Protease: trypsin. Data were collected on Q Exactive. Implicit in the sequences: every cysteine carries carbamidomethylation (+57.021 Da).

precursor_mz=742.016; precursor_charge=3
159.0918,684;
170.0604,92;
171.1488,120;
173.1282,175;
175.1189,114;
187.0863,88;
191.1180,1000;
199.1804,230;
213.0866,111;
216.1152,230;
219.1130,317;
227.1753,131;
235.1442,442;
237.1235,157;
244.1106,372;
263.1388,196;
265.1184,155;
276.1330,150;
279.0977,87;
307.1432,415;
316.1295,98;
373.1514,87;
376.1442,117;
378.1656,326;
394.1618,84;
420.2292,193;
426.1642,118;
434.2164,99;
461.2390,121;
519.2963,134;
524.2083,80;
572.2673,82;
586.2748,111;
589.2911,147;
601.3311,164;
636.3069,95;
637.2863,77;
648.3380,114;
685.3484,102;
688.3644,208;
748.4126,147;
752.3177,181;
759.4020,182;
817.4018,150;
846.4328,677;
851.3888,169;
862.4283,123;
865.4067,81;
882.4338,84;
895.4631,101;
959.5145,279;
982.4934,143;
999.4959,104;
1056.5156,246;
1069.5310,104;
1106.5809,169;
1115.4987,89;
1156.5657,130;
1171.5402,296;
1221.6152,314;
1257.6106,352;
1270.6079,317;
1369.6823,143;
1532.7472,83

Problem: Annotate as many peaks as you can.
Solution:
* 159.0918 = imm(W)
* 191.1180 = a2
* 219.1130 = b2
* 276.1330 = b3
* 307.1432 = y2
* 373.1514 = internal GWE
* 394.1618 = internal ETY
* 420.2292 = y3
* 519.2963 = y4
* 586.2748 = y10 2+
* 648.3380 = y5
* 685.3484 = y12 2+
* 817.4018 = y14 2+
* 862.4283 = y7
* 999.4959 = y8
* 1056.5156 = y9
* 1171.5402 = y10
* 1270.6079 = y11
* 1369.6823 = y12
* 1532.7472 = y13

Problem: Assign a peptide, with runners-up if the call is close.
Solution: AFGWETYVVDGHDVEVLCK, probability 0.99

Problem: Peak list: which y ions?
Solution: y2, y3, y4, y5, y7, y8, y9, y10, y11, y12, y13 and y14.

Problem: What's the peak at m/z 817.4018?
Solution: The annotation at m/z 817.4018 is y14 2+, which stands for the last 14 residues (TYVVDGHDVEVLCK), charge 2+.